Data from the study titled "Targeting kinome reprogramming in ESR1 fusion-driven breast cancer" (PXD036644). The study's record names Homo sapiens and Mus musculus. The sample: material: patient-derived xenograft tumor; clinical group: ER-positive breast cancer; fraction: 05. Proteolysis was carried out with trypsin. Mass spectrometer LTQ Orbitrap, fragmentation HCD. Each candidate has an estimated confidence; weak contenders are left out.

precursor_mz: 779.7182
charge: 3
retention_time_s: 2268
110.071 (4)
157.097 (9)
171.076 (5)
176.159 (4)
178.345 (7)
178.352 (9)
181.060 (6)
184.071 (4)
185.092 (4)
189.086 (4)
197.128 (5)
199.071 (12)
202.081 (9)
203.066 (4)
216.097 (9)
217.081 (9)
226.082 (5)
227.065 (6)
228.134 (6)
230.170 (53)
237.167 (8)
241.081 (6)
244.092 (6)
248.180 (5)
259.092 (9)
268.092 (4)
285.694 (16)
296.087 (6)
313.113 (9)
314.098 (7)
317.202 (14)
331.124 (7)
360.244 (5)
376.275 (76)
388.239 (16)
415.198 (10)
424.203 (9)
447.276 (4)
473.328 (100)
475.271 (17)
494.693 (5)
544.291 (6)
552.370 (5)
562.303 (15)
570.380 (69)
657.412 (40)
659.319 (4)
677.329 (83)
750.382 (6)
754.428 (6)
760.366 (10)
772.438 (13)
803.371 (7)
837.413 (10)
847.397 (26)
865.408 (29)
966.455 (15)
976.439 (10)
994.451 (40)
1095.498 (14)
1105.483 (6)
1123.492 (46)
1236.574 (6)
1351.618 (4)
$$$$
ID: (+229.16)-SASSDTSEELNSQDSPPK(+229.16)
Estimated confidence: very high, 99%
Next best: -
Modified residues: a TMT 6/10/11-plex tag on the N-terminus and a TMT 6/10/11-plex tag on K18
Molecular formula: C90[13C]8H159N23[15N]2O40
Theoretical neutral mass: 2336.1385 Da
Precursor error: -2.5 ppm
Intensity explained: 89%
Taxon: Homo sapiens
Observed mass: 2336.133 Da
Marked peaks: y1 376.275 | y2 473.328 | y2^2 237.167 | y3 570.380 | y3^2 285.694 | y4 657.412 | y5 772.438 | b1 317.202 | b2 388.239 | b3 475.271 | b4 562.303 | b5 677.329 | b7 865.408 | b8 994.451 | b9 1123.492 | b10 1236.574 | y3-H2O 552.370 | y5-H2O 754.428 | y16-H2O^2 966.455 | b4-H2O 544.291 | b5-H2O 659.319 | b6-H2O 760.366 | b7-H2O 847.397 | b8-H2O 976.439 | b9-H2O 1105.483 | a2 360.244 | a3 447.276 | a7 837.413 | a9 1095.498 | internal-SP-CO 157.097 | internal-TS-H2O 171.076 | internal-NS-H2O 184.071 | internal-SP 185.092 | internal-TS 189.086 | internal-DT-H2O 199.071 | internal-NS 202.081 | internal-SD 203.066 | internal-SQ 216.097 | internal-DT 217.081 | internal-LN 228.134 | internal-EE-H2O 241.081 | internal-QD 244.092 | internal-EE 259.092 | internal-SQD-H2O 313.113 | internal-SQD 331.124 | cleaved tag 230.170